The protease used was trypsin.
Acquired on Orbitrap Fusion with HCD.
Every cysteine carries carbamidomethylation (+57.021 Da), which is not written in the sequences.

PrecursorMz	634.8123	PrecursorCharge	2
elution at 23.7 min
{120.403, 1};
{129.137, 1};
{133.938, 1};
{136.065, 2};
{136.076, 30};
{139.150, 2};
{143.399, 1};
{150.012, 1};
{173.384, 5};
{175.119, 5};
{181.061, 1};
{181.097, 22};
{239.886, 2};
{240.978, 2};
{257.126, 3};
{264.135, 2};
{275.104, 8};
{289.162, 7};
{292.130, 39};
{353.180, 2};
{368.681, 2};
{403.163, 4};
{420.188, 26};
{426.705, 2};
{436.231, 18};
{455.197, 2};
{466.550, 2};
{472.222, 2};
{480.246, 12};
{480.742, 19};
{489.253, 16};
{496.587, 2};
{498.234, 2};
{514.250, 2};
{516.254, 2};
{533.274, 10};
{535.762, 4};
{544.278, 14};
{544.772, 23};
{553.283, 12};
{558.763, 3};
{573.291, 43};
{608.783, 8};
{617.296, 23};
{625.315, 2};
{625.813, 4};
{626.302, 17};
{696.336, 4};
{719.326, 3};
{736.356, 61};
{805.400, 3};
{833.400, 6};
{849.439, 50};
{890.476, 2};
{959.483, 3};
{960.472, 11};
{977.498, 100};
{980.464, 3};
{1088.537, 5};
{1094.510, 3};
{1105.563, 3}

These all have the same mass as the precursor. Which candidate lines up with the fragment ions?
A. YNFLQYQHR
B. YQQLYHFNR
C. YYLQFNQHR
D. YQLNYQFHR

B, sequence YQQLYHFNR. Counting the matched b and y ions gives 4 for A, 18 for B, 4 for C and 7 for D.

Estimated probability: 99%
Fragment assignments: 977.50 (y7), 736.36 (y5), 849.44 (y6), 573.29 (y4), 292.13 (b2), 136.08 (Imm-Y), 420.19 (b3), 544.77 (y8-17^2), 480.74 (y7-17^2), 436.23 (y3), 626.30 (precursor-17^2), 489.25 (y7^2), 553.28 (y8^2), 960.47 (y7-17), 533.27 (b4), 275.10 (b2-17), 289.16 (y2), 833.40 (b6), 1088.54 (y8-17), 175.12 (y1), 625.81 (precursor-18^2), 696.34 (b5), 403.16 (b3-17), 257.13 (int QQ), 980.46 (b7), 1094.51 (b8), 1105.56 (y8), 719.33 (y5-17), 805.40 (a6), 264.14 (a2), 368.68 (y5^2)